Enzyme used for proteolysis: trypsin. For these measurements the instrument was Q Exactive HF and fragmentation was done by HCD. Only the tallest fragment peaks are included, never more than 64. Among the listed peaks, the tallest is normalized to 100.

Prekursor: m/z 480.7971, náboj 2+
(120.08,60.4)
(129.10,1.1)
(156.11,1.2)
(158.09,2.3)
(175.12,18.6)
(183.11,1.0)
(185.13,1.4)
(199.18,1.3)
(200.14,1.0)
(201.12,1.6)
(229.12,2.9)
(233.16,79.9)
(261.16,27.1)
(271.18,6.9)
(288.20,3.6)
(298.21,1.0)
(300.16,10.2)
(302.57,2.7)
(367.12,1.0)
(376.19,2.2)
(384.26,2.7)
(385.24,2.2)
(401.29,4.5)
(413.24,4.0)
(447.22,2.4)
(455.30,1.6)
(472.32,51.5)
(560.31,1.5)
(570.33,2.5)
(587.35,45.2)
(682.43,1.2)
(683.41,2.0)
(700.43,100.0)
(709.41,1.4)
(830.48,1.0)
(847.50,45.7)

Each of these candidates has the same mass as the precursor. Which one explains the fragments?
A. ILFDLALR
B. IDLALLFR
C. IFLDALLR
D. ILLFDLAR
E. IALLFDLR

Selected: C, IFLDALLR. Matched ions (b and y): 5 for A, 4 for B, 9 for C, 2 for D and 5 for E.

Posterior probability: 0.99
Peak assignments: 700.43 y6 | 233.16 a2 | 120.08 immonium F | 472.32 y4 | 847.50 y7 | 587.35 y5 | 261.16 b2 | 175.12 y1 | 300.16 LDA internal | 271.18 y2-NH3 | 401.29 y3 | 413.24 LDAL internal | 288.20 y2 | 229.12 LD internal | 384.26 y3-NH3 | 570.33 y5-NH3 | 447.22 FLDA internal | 158.09 y1-NH3 | 376.19 FLD internal | 683.41 y6-NH3 | 201.12 LD-CO internal | 455.30 y4-NH3 | 560.31 b5 | 185.13 AL internal | 682.43 y6-H2O | 298.21 ALL internal | 830.48 y7-NH3